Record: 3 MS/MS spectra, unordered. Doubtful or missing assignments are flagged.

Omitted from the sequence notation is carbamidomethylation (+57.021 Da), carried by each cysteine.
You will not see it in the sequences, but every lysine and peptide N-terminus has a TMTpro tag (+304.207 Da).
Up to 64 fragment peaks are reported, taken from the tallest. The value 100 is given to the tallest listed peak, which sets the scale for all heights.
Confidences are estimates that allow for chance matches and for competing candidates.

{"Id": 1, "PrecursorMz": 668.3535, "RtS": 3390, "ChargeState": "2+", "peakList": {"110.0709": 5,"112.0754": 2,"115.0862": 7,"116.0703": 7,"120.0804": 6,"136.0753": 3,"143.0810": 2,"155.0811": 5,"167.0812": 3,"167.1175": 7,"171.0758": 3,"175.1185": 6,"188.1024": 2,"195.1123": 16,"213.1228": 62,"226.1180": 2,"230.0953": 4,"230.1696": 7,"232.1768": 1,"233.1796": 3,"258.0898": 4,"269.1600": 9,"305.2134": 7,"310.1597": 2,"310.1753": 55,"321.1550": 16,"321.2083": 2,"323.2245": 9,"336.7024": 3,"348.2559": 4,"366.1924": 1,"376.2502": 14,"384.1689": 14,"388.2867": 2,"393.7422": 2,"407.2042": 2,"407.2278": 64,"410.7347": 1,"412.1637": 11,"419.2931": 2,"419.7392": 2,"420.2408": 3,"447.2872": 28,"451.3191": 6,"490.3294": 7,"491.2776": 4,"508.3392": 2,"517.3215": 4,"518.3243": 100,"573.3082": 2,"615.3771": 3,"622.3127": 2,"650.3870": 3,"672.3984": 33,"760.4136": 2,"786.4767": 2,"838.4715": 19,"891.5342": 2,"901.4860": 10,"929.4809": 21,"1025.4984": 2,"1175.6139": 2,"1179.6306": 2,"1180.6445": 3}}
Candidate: AAAPGPCPPPP (0.99)
Monoisotopic mass: 1334.6977 Da
Matched intensity: 73%
Precursor neutral mass: 1334.692 Da
Stretches of unproven order: P6-C7
Peak annotations: y1 +P at 116.0703, y2 +P at 213.1228, y3 +P at 310.1753, y4 +P at 407.2278, b1 +A at 376.2502, b2 +A at 447.2872, b3 +A at 518.3243, b4 +P at 615.3771, b5 +G at 672.3984, b7 +PC at 929.4809, y2-H2O at 195.1123, a1 at 348.2559, a2 at 419.2931, a3 at 490.3294, a7 at 901.4860, internal AA-CO at 115.0862, internal AA at 143.0810, internal PG at 155.0811, internal APG at 226.1180, internal PC-CO at 230.0953, internal PC at 258.0898, internal PGPC at 412.1637, cleaved tag at 305.2134

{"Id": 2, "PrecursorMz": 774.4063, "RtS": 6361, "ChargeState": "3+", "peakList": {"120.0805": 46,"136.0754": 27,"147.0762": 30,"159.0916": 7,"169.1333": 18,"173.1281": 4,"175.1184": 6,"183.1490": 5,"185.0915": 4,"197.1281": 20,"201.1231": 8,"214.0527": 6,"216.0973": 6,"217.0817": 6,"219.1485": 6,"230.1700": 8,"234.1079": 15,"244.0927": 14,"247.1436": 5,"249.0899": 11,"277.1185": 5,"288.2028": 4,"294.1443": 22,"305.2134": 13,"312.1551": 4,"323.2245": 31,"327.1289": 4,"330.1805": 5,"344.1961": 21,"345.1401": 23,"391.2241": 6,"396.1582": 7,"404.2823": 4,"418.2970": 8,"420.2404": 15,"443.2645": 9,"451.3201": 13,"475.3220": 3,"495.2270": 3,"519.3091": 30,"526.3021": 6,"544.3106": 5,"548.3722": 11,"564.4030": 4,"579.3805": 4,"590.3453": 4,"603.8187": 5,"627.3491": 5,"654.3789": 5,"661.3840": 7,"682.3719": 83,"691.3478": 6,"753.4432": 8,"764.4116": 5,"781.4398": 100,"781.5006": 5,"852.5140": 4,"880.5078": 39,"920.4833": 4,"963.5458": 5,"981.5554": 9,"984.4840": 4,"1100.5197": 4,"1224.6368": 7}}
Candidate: DVYVVTDQIPVFVTM(+15.99)FQ (0.70); else DVYVVTDQIP(+15.99)VFVTMFQ (0.25)
Same sequence; the site is what is uncertain.
Precursor neutral mass: 2320.197 Da
Peak annotations for the first candidate: y1 +Q at 147.0762, y2 +F at 294.1443, y8 at 984.4840, b1 +D at 420.2404, b2 +V at 519.3091, b3 +Y at 682.3719, b4 +V at 781.4398, b5 +V at 880.5078, b6 +T at 981.5554, b8 +DQ at 1224.6368, y2-NH3 at 277.1185, y8-CH4SO at 920.4833, b6-H2O at 963.5458, a3 at 654.3789, a4 at 753.4432, a5 at 852.5140, internal PV-CO at 169.1333, internal VT-CO at 173.1281, internal PV at 197.1281, internal VT at 201.1231, internal DQ-CO at 216.0973, internal TD at 217.0817, internal VF-CO at 219.1485, internal DQ at 244.0927, internal VF at 247.1436, internal TM(+15.99) at 249.0899, internal TDQ-H2O at 327.1289, internal PVF at 344.1961, internal TDQ at 345.1401, internal TM(+15.99)F at 396.1582, internal PVFV at 443.2645, internal FVTM(+15.99) at 495.2270, internal PVFVT at 544.3106, internal PVFVTM(+15.99) at 691.3478, imm F at 120.0805, imm Y at 136.0754, cleaved tag at 305.2134

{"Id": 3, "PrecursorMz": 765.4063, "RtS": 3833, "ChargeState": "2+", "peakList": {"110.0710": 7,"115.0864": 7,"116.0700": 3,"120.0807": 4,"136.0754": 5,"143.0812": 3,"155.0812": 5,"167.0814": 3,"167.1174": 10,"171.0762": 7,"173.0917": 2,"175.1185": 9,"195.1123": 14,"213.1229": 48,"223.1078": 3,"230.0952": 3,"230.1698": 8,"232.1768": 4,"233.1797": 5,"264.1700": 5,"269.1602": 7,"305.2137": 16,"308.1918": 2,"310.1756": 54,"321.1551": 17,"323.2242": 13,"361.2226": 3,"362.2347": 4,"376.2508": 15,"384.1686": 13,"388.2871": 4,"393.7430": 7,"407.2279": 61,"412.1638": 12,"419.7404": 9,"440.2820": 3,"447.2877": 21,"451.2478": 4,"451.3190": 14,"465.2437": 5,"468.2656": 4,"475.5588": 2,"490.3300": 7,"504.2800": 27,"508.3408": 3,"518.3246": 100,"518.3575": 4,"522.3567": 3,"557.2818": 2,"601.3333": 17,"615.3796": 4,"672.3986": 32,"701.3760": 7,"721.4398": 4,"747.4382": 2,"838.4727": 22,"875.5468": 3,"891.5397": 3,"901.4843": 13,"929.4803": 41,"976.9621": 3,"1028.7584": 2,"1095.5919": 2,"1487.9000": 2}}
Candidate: AAAPGPCPPPPPP (0.99)
Monoisotopic mass: 1528.8033 Da
Matched intensity: 66%
Precursor neutral mass: 1528.798 Da
Stretches of unproven order: P6-C7
Peak annotations: y1 +P at 116.0700, y2 +P at 213.1229, y3 +P at 310.1756, y4 +P at 407.2279, y5 +P at 504.2800, y6 +P at 601.3333, b1 +A at 376.2508, b2 +A at 447.2877, b3 +A at 518.3246, b4 +P at 615.3796, b5 +G at 672.3986, b7 +PC at 929.4803, y2-H2O at 195.1123, a3 at 490.3300, a7 at 901.4843, internal AA-CO at 115.0864, internal AA at 143.0812, internal PG at 155.0812, internal PGPC at 412.1638, cleaved tag at 305.2137

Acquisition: The sample was taken from Homo sapiens. The peptides come from proteins digested with trypsin. The instrument was Orbitrap Exploris 480, and the fragmentation method was HCD.